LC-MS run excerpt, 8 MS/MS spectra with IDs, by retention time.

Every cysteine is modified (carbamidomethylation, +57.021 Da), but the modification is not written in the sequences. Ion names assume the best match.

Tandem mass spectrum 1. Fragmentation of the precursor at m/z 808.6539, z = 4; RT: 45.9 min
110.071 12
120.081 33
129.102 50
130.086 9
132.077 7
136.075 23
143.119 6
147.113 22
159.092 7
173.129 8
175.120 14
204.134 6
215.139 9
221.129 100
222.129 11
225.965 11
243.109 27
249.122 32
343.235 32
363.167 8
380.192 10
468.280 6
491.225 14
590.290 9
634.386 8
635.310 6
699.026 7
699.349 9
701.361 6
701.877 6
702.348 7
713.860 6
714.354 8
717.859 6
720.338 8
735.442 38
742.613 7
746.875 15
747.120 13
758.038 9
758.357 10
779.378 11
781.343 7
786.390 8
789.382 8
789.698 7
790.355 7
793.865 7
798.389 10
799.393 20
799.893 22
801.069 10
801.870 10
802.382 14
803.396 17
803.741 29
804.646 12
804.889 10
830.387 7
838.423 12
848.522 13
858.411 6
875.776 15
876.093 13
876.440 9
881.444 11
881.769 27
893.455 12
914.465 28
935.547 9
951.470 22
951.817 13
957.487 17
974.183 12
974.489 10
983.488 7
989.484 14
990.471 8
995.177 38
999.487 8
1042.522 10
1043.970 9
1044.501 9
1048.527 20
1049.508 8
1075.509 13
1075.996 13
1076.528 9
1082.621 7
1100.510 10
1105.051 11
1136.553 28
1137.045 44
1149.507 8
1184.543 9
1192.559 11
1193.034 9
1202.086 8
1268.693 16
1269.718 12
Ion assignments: 110.07 = immonium H | 120.08 = immonium F | 129.10 = y1-H2O+ | 130.09 = y1-NH3+ | 136.08 = immonium Y | 147.11 = y1+ | 221.13 = a2+ | 249.12 = b2+ | 343.24 = y3+ | 363.17 = b3+ | 468.28 = y8++ | 491.23 = b4+ | 590.29 = b5+ | 634.39 = y5+ | 735.44 = y6+ | 758.04 = y19+++ | 838.42 = y21+++ | 848.52 = y7+ | 881.44 = y22+++ | 914.47 = y23+++ | 935.55 = y8+ | 995.18 = y25+++ | 1075.51 = b18++ | 1082.62 = y9+ | 1136.55 = y19++ | 1137.05 = y19++ iso1 | 1192.56 = b20++ | 1268.69 = y11+
Suggested sequence: TFNQVEIKPEM[Oxidation]CGHYLGEFSITYKPVK
Probability: 99%
Matched intensity: 45%; Order not shown by the fragments: T1-F2, I7-K8, P9-L16, G17-E18, Y23-K24, P25-V26

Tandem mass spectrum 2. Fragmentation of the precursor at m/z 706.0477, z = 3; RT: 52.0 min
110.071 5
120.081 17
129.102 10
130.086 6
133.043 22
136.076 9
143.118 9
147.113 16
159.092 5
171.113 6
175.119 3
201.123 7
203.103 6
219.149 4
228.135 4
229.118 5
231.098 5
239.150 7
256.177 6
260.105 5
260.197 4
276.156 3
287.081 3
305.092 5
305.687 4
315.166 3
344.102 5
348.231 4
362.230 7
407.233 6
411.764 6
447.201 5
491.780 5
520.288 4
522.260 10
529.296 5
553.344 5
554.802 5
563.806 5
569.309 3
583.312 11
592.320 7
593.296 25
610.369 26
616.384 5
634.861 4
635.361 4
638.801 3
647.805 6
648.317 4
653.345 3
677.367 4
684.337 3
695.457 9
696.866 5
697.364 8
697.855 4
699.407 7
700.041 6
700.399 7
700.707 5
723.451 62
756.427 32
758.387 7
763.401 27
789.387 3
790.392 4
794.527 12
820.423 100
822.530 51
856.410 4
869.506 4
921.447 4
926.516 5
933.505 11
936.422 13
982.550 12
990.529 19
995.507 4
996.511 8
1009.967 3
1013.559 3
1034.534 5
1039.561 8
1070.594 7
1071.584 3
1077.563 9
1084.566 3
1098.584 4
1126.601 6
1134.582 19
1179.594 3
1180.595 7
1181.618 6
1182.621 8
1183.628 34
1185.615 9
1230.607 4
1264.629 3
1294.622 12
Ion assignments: 120.08 = b2-NH3++ | 129.10 = y1-H2O+ | 130.09 = y1-NH3+ | 133.04 = immonium C(cam) | 143.12 = internal-GI-CO | 147.11 = y1+ | 171.11 = internal-GI | 201.12 = internal-TV | 228.14 = internal-GLG | 239.15 = b2-NH3+ | 256.18 = b2+ | 260.11 = internal-VC | 260.20 = y2+ | 287.08 = internal-CGS-H2O | 305.09 = internal-CGS | 305.69 = b6++ | 315.17 = internal-GSGL | 362.23 = b7++ | 407.23 = y3+ | 411.76 = b8++ | 491.78 = b9++ | 520.29 = b10++ | 522.26 = y4+ | 529.30 = y5-CH4SO+ | 553.34 = b5+ | 554.80 = b11-H2O++ | 563.81 = b11++ | 583.31 = b12-H2O++ | 592.32 = b12++ | 593.30 = y5+ | 610.37 = b6+ | 638.80 = y13-H2O++ | 647.81 = y13++ | 677.37 = b14++ | 695.46 = a7+ | 697.36 = b15-NH3++ | 699.41 = y7-CH4SO+ | 700.04 = prec-H2O+++ | 723.45 = b7+ | 756.43 = y8-CH4SO+ | 763.40 = y7+ | 820.42 = y8+ | 869.51 = y9-CH4SO+ | 933.51 = y9+ | 982.55 = b9+ | 990.53 = y10+ | 1013.56 = y11-CH4SO+ | 1077.56 = y11+ | 1126.60 = b11+ | 1134.58 = y12+ | 1183.63 = b12+ | 1230.61 = y13-CH4SO+ | 1294.62 = y13+
Suggested sequence: VRPTVGIVCGSGLGGLADM[Oxidation]LK
Probability: 99%
Matched intensity: 69%; Order not shown by the fragments: V1-R2, P3-V5, G15-L16

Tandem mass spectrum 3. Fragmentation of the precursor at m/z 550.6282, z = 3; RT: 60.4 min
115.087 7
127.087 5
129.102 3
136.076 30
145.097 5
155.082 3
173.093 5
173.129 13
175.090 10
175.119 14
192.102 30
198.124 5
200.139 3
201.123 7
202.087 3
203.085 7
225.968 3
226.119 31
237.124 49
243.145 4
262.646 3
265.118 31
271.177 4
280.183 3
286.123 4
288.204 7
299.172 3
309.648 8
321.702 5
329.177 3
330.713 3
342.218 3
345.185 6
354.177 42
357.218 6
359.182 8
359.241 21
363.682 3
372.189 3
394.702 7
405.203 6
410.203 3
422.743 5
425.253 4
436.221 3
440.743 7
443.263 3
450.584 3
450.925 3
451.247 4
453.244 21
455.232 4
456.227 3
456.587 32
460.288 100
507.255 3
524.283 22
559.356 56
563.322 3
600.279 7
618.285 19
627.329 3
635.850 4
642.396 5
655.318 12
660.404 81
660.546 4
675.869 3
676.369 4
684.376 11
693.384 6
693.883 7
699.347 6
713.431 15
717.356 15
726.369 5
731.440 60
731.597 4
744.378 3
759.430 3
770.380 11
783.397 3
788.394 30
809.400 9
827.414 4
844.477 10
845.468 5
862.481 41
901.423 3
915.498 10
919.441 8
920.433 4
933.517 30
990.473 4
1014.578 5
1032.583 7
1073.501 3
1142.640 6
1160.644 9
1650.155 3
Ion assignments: 136.08 = immonium Y | 145.10 = internal-AT-CO | 155.08 = internal-AT-H2O | 173.09 = internal-AT | 173.13 = internal-TV-CO | 175.09 = internal-AM-CO | 175.12 = y1+ | 198.12 = internal-PQ-CO | 201.12 = internal-TV | 203.09 = internal-AM | 226.12 = internal-PQ | 237.12 = a2+ | 265.12 = b2+ | 271.18 = y2-NH3+ | 280.18 = y5++ | 288.20 = y2+ | 299.17 = internal-QVA | 321.70 = y6-H2O++ | 342.22 = y3-NH3+ | 354.18 = internal-PQQ | 357.22 = y7-H2O++ | 359.24 = y3+ | 422.74 = y8-H2O++ | 443.26 = y4-NH3+ | 453.24 = internal-PQQV | 460.29 = y4+ | 524.28 = internal-PQQVA | 559.36 = y5+ | 600.28 = b5-H2O+ | 618.29 = b5+ | 635.85 = y12-H2O++ | 642.40 = y6-H2O+ | 660.40 = y6+ | 684.38 = y13-H2O++ | 693.38 = y13++ | 693.88 = y13++ iso1 | 699.35 = b6-H2O+ | 713.43 = y7-H2O+ | 717.36 = b6+ | 731.44 = y7+ | 770.38 = b7-H2O+ | 788.39 = b7+ | 844.48 = y8-H2O+ | 862.48 = y8+ | 901.42 = b8-H2O+ | 915.50 = y9-H2O+ | 919.44 = b8+ | 933.52 = y9+ | 990.47 = b9+ | 1014.58 = y10-H2O+ | 1032.58 = y10+ | 1073.50 = b10-H2O+ | 1142.64 = y11-H2O+ | 1160.64 = y11+
Suggested sequence: YTPQQVAMATVTALR
Probability: 99%
Matched intensity: 79%; Order not shown by the fragments: Y1-T2, P3-Q4

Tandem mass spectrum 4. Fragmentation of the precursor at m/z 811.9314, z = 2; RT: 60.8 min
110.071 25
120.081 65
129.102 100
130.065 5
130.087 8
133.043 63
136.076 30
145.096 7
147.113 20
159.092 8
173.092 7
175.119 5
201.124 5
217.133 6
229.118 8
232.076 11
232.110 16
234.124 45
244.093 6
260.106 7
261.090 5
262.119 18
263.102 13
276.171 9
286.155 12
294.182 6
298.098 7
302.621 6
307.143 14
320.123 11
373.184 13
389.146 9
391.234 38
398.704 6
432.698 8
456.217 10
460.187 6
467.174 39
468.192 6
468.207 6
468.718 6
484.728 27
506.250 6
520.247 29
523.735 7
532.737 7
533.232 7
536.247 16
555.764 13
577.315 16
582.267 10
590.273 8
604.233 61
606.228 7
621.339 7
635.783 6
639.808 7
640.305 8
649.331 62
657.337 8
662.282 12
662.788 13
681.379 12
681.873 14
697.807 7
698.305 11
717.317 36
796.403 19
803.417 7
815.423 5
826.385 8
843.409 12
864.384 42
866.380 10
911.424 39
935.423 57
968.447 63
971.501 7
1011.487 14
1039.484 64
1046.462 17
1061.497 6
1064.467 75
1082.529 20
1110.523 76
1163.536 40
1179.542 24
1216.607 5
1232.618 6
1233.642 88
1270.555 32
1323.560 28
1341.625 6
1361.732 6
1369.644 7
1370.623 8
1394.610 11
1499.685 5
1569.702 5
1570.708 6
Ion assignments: 120.08 = immonium F | 129.10 = y1-H2O+ | 130.09 = y1-NH3+ | 147.11 = y1+ | 159.09 = immonium W | 234.12 = a2+ | 262.12 = b2+ | 276.17 = y2-H2O+ | 294.18 = y2+ | 373.18 = b3-NH3+ | 391.23 = y3+ | 577.32 = y4+ | 681.38 = y11++ | 803.42 = prec-NH3++ | 1216.61 = y10-NH3+ | 1232.62 = b10+ | 1233.64 = y10+ | 1361.73 = y11+
Suggested sequence: NFKPANNFLWPFK
Probability: 99%
Matched intensity: 24%; Order not shown by the fragments: N1-F2, P4-L9
Further peaks fit a co-eluting peptide: RSEYIFDGAACVEAFLHCCK [z=3] - 307.14 = y2+ | 467.17 = y3+ | 536.25 = b4+ | 604.23 = y4+ | 649.33 = b5+ | 717.32 = y5+ | 796.40 = b6+ | 864.38 = y6+ | 911.42 = b7+ | 935.42 = y7+ | 968.45 = b8+ | 1039.48 = b9+ | 1064.47 = y8+ | 1110.52 = b10+ | 1163.54 = y9+ | 1270.56 = b11+ | 1323.56 = y10+ | 1394.61 = y11+ | 1569.70 = b14+

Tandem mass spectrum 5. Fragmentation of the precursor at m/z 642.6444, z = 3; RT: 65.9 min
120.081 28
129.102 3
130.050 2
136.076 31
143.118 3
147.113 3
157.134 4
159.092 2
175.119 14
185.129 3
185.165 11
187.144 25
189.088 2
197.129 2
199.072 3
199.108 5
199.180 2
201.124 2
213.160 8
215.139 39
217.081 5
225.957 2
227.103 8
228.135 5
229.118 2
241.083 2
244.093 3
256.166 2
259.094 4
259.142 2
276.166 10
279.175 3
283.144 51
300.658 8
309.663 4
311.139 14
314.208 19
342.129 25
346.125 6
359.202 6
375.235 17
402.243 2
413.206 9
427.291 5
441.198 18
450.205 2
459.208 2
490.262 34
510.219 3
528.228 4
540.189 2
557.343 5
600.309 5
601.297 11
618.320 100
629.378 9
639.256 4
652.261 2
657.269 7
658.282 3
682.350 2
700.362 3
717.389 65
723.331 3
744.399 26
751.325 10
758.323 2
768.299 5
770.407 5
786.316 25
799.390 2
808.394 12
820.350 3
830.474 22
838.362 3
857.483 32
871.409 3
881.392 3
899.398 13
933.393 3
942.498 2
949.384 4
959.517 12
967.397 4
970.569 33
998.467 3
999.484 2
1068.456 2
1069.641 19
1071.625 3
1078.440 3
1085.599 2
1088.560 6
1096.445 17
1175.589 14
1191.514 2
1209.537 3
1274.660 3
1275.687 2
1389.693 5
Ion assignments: 120.08 = immonium F | 136.08 = immonium Y | 175.12 = y1+ | 185.17 = internal-LV-CO | 189.09 = internal-SE-CO | 199.07 = internal-SE-H2O | 199.11 = internal-PE-CO | 201.12 = internal-VT | 213.16 = internal-LV | 217.08 = internal-SE | 227.10 = internal-PE | 228.14 = internal-VQ | 241.08 = internal-EE-H2O | 244.09 = internal-QD | 259.09 = internal-EE | 259.14 = y2-NH3+ | 276.17 = y2+ | 283.14 = a2+ | 300.66 = y5-H2O++ | 309.66 = y5++ | 311.14 = b2+ | 342.13 = internal-PED | 346.13 = internal-SEE | 359.20 = y6++ | 375.24 = y3+ | 441.20 = internal-PEDV | 459.21 = internal-SEEL | 490.26 = y4+ | 528.23 = internal-PEDVS | 600.31 = y5-H2O+ | 601.30 = y5-NH3+ | 618.32 = y5+ | 652.26 = b5+ | 657.27 = internal-PEDVSE | 700.36 = y6-NH3+ | 717.39 = y6+ | 723.33 = a6+ | 751.33 = b6+ | 799.39 = y14-H2O++ | 808.39 = y14++ | 820.35 = b7-H2O+ | 830.47 = y7+ | 838.36 = b7+ | 942.50 = y8-NH3+ | 959.52 = y8+ | 967.40 = b8+ | 1068.46 = a9+ | 1078.44 = b9-H2O+ | 1088.56 = y9+ | 1096.45 = b9+ | 1175.59 = y10+ | 1191.51 = b10-H2O+ | 1209.54 = b10+ | 1274.66 = y11+ | 1389.69 = y12+
Suggested sequence: FYPEDVSEELVQDVTR
Probability: 99%
Matched intensity: 65%; Order not shown by the fragments: F1-Y2, P3-E4
Further peaks fit a co-eluting peptide: TLVLLDNLNIR [z=2] - 215.14 = b2+ | 314.21 = b3+ | 402.24 = y3+ | 427.29 = b4+ | 629.38 = y5+ | 744.40 = y6+ | 857.48 = y7+ | 970.57 = y8+ | 1069.64 = y9+

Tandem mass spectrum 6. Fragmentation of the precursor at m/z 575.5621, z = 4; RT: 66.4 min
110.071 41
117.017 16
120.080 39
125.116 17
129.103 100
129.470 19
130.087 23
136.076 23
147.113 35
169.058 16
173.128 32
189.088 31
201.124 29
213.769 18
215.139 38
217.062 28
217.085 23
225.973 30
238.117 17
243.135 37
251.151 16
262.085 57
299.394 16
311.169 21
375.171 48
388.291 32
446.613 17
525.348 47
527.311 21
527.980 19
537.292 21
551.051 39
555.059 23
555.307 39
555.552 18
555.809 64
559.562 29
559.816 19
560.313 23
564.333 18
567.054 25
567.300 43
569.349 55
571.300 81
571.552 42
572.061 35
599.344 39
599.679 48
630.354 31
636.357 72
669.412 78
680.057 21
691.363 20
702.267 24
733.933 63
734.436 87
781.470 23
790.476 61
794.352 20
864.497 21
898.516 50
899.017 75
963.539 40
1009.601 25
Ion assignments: 110.07 = immonium H | 129.10 = y1-H2O+ | 130.09 = y1-NH3+ | 147.11 = y1+ | 262.09 = b2+ | 311.17 = b3-CH4SO+ | 375.17 = b3+ | 388.29 = y3+ | 446.61 = y11+++ | 525.35 = y4+ | 559.56 = prec-CH4SO++++ | 559.82 = prec-CH4SO++++ iso1 | 569.35 = y9++ | 571.30 = prec-NH3++++ | 571.55 = prec-NH3++++ iso1 | 599.34 = y15+++ | 599.68 = y15+++ iso1 | 669.41 = y11++ | 680.06 = y17+++ | 702.27 = b6-H2O+ | 733.93 = y12++ | 734.44 = y12++ iso1 | 781.47 = y13-H2O++ | 790.48 = y13++ | 898.52 = y15++ | 899.02 = y15++ iso1 | 1009.60 = y8+
Suggested sequence: M[Oxidation]NLESEIESLKEELIHLKK
Probability: 99%
Matched intensity: 54%; Order not shown by the fragments: M1-N2, S5-E6, S9-L10, E12-I15, L17-K18

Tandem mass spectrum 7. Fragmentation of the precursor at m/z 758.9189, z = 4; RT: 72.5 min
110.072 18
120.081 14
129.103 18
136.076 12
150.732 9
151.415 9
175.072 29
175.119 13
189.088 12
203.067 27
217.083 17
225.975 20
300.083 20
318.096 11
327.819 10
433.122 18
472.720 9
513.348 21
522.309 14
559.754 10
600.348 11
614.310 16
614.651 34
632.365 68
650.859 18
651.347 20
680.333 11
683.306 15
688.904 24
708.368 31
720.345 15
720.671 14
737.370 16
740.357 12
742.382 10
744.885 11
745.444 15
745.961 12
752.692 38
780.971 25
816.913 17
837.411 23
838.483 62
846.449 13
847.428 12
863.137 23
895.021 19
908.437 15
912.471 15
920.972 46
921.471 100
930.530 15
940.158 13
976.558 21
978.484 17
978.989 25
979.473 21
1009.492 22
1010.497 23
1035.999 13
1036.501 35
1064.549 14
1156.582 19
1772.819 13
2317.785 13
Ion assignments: 175.12 = y1+ | 513.35 = y4+ | 632.37 = y11++ | 688.90 = y12++ | 745.44 = y13++ | 780.97 = y14++ | 838.48 = y15++ | 895.02 = y16++ | 930.53 = y17++
Suggested sequence: KDGNGSGTTLLEALDAILPPSRPTDKPLR
Probability: 90%
Matched intensity: 20%; Order not shown by the fragments: K1-E12, P19-D25, K26-L28
Further peaks fit a co-eluting peptide: DSDDPLSHIHFTAEGEVTFR [z=3] - 203.07 = b2+ | 433.12 = b4+ | 651.35 = y5+ | 708.37 = y6+ | 837.41 = y7+ | 1009.49 = y9+

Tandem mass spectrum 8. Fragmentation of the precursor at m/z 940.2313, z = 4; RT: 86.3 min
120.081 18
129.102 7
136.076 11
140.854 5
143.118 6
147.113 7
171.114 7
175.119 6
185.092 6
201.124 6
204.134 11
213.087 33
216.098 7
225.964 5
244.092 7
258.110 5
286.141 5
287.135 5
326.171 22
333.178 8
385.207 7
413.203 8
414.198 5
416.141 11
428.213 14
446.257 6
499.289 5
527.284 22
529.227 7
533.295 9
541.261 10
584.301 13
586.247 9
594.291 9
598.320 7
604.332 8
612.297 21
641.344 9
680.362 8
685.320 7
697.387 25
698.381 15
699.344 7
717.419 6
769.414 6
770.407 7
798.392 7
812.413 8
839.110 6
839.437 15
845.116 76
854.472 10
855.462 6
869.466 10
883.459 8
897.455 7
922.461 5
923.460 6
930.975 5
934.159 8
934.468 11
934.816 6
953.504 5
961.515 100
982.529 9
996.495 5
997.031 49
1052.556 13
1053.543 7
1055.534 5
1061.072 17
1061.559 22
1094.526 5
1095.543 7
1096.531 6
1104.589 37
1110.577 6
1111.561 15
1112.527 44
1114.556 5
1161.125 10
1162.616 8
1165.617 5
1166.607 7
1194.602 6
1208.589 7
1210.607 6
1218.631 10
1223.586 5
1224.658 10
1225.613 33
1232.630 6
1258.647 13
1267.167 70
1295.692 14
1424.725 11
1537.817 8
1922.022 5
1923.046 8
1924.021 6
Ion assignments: 129.10 = y1-H2O+ | 143.12 = a2+ | 147.11 = y1+ | 171.11 = b2+ | 185.09 = internal-PS | 201.12 = internal-LS | 204.13 = y2+ | 213.09 = internal-PD | 216.10 = internal-SQ | 244.09 = internal-DQ | 258.11 = internal-EQ | 286.14 = internal-GID | 287.14 = internal-SQA | 326.17 = internal-DIP | 333.18 = y3+ | 385.21 = internal-VGID | 413.20 = internal-PDLS | 414.20 = internal-EQVG | 416.14 = internal-DQGD | 428.21 = b4+ | 446.26 = y4+ | 499.29 = a5+ | 527.28 = b5+ | 533.30 = y5+ | 541.26 = internal-PDLSQ | 584.30 = b6+ | 604.33 = y6+ | 612.30 = internal-PDLSQA | 641.34 = y18+++ | 680.36 = b7-NH3+ | 697.39 = b7+ | 717.42 = y7+ | 769.41 = y14++ | 812.41 = b8+ | 845.12 = y24+++ | 854.47 = y8+ | 869.47 = y16++ | 922.46 = b9-H2O+ | 923.46 = b9-NH3+ | 961.52 = y18++ | 982.53 = y9+ | 997.03 = y19++ | 1052.56 = y20-NH3++ | 1061.07 = y20++ | 1094.53 = b11-H2O+ | 1104.59 = y21++ | 1111.56 = y10+ | 1112.53 = b11+ | 1161.13 = y22++ | 1208.59 = b12-NH3+ | 1218.63 = y23++ | 1224.66 = y11+ | 1225.61 = b12+ | 1258.65 = y24-NH3++ | 1267.17 = y24++ | 1295.69 = y12+ | 1424.73 = y13+ | 1537.82 = y14+ | 1922.02 = y18+
Suggested sequence: VAEQVGIDQGDIPDLSQAPSSLLEALEQHLASLEGK
Probability: 99%
Matched intensity: 75%; Order not shown by the fragments: V1-A2, E3-Q4, Q9-D11, P19-S20, S21-L22

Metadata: organism=Scophthalmus maximus. The sample: material: liver lipid droplets; time: 48 hours post-injection; treatment: PBS injection (control). Digestion protease: trypsin. Mass spectrometer: Q Exactive HF. Fragmentation method: HCD.